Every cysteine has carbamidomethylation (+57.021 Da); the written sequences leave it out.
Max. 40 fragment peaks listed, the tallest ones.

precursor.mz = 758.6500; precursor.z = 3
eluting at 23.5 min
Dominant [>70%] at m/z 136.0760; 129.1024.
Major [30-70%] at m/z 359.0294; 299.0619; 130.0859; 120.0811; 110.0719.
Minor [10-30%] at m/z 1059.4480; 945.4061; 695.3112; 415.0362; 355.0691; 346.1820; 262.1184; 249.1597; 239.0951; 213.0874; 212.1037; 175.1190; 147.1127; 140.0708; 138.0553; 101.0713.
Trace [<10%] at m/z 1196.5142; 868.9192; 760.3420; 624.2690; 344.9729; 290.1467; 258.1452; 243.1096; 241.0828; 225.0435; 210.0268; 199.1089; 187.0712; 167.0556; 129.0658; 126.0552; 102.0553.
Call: FNQ[+0.9840]EEGVGDTHNSYAYDGNR (leaning); alternatively FNQEEGVGDTHNSYAYDGNR via the M+1 peak (doubtful); alternatively FN[+0.9840]QEEGVGDTHNSYAYDGNR (doubtful)
Species: Homo sapiens | Observed mass: 2272.928 Da
Peak assignments (best match): 102.0553: imm(E); 110.0719: imm(H); 120.0811: imm(F); 136.0760: imm(Y); 175.1190: y1; 262.1184: b2; 346.1820: y3; 624.2690: y5; 695.3112: y6; 945.4061: y8; 1059.4480: y9; 1196.5142: y10

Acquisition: Biological source: Homo sapiens. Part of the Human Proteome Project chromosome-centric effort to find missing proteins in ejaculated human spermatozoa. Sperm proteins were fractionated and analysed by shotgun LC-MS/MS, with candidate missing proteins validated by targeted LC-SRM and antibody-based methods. The sample: material: ejaculated spermatozoa. Digestion enzyme: trypsin. The data were collected using HCD fragmentation.